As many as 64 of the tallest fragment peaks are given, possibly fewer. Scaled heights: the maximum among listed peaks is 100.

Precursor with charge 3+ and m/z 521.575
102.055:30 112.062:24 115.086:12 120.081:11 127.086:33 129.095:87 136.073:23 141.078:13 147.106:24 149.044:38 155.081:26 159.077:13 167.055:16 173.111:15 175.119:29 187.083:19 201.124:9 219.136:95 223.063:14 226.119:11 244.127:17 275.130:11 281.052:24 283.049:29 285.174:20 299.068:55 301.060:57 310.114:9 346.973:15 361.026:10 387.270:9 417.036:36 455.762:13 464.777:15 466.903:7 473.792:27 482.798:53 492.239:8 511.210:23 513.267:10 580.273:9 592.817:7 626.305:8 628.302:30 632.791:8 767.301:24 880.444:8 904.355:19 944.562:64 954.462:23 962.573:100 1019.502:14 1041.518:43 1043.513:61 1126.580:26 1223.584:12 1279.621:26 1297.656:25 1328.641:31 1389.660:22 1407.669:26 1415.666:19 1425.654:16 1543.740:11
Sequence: M[Oxidation]SSDTDKEHEVIR (0.90)
Modifications: oxidation on M1
Elemental formula: C62H103N19O26S
Monoisotopic mass: 1561.7042 Da
Intensity explained: 11%
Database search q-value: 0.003
Precursor neutral mass: 1561.703 Da
Residues the ladder does not order: S3-D4, K7-E10, V11-I12
Ion assignments:
E immonium 102.055
y1 175.119
y3 387.270
y7++ 455.762
y8++ 513.267
y9 1126.580
y10-H2O 1223.584
y11 1328.641
y12 1415.666

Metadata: Proteolysis: trypsin.